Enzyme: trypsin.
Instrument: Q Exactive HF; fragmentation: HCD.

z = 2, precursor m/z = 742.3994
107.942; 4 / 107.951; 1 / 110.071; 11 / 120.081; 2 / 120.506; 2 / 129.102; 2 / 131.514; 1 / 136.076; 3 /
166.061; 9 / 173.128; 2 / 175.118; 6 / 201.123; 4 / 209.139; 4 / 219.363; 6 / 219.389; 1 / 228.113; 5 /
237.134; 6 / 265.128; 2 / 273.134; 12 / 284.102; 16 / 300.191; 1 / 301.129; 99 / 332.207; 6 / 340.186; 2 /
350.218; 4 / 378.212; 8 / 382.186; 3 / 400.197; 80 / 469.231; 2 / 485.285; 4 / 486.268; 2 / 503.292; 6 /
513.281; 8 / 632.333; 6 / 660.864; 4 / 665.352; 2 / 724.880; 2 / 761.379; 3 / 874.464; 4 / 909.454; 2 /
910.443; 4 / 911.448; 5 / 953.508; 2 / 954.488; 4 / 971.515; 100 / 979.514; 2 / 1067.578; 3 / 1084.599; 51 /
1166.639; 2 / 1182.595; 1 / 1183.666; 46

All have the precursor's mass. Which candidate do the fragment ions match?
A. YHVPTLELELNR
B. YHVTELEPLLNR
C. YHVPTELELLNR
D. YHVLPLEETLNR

The answer is YHVLPLEETLNR, option D.

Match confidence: secure, 99%
What each peak is: 110.071 -> H immonium, 136.076 -> Y immonium, 175.118 -> y1, 209.139 -> internal-HV-CO, 237.134 -> internal-HV, 273.134 -> a2, 301.129 -> b2, 340.186 -> internal-PLE, 350.218 -> internal-HVL, 382.186 -> b3-H2O, 400.197 -> b3, 469.231 -> internal-PLEE, 485.285 -> y4-H2O, 503.292 -> y4, 513.281 -> b4, 632.333 -> y5, 660.864 -> y11++, 761.379 -> y6, 874.464 -> y7, 953.508 -> y8-H2O, 954.488 -> y8-NH3, 971.515 -> y8, 1067.578 -> y9-NH3, 1084.599 -> y9, 1166.639 -> y10-NH3, 1183.666 -> y10